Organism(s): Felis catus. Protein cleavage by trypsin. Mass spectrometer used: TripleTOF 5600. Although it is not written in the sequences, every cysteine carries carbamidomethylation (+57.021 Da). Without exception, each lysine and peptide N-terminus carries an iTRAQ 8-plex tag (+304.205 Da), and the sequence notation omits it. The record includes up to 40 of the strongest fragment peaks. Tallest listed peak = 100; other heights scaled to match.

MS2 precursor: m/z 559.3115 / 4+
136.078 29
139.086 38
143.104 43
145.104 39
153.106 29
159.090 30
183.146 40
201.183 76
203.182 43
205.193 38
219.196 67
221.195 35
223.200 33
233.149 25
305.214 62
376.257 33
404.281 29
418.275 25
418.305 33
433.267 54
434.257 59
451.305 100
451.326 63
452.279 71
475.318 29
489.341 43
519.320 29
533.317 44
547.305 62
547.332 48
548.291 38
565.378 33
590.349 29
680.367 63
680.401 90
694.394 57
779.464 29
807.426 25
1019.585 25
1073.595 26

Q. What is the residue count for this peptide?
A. The peptide has 13 residues.

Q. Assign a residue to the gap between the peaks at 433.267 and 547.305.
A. A difference of 114.038 is observed; it matches asparagine (N), residue mass 114.043.

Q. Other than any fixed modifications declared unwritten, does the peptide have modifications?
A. Nope.

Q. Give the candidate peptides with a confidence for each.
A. {"QNPYLVNFFLENK": "high"}

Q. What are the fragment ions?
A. y1 at 451.326, b2 at 547.305, y3 at 694.394, b1 at 433.267, imm Y at 136.078, a2 at 519.320, b6 at 1019.585, b4 at 807.426